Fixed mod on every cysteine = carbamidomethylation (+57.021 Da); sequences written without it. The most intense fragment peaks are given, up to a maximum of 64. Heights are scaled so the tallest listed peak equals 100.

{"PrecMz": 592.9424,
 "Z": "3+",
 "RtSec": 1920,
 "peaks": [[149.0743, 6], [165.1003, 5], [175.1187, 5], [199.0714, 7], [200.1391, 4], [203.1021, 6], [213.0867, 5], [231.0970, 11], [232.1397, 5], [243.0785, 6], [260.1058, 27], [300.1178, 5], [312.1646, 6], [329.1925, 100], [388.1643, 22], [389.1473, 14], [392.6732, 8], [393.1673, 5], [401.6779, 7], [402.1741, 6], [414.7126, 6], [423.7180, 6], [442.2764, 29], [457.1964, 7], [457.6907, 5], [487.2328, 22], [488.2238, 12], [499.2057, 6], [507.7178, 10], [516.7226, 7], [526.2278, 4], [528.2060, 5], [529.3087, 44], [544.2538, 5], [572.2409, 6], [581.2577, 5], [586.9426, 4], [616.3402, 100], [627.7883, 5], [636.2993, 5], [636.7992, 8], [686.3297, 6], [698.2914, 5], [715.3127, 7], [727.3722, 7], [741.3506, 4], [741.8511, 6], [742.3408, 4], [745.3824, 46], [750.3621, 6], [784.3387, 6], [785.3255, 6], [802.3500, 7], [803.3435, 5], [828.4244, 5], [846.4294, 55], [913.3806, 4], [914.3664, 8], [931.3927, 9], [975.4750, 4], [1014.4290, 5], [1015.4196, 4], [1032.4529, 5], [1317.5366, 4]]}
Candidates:
1) MQQVGGNSQ(deam)TESSLPGR - 95%
PTMs: deamidation on Q9 | Precursor mass error: -3.1 ppm | Taxon: Homo sapiens | Observed mass: 1775.805 Da | Order not fixed by the main ion series: M1-Q2, G6-N7
Annotation: y1 at 175.1187, y2 at 232.1397, y3 at 329.1925, y3 2+ at 165.1003, y4 at 442.2764, y5 at 529.3087, y6 at 616.3402, y7 at 745.3824, y8 at 846.4294, y8 2+ at 423.7180, y9 at 975.4750, b2 at 260.1058, b3 at 388.1643, b4 at 487.2328, b5 at 544.2538, b7 at 715.3127, b8 at 802.3500, b9 at 931.3927, y3-NH3 at 312.1646, y7-H2O at 727.3722, y8-H2O at 828.4244, y8-H2O 2+ at 414.7126, y13-H2O 2+ at 636.7992, y14-H2O 2+ at 686.3297, y15-H2O 2+ at 750.3621, b2-NH3 at 243.0785, b7-NH3 at 698.2914, b8-H2O at 784.3387, b8-NH3 at 785.3255, b9-H2O at 913.3806, b9-NH3 at 914.3664, b10-H2O at 1014.4290, b10-NH3 at 1015.4196, b13-H2O at 1317.5366, prec-H2O 3+ at 586.9426, internal-Q(deam)T-CO at 203.1021, internal-Q(deam)T-H2O at 213.0867, internal-Q(deam)T at 231.0970

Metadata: Organism of origin: Homo sapiens. The digesting enzyme was trypsin. Frag. method: HCD.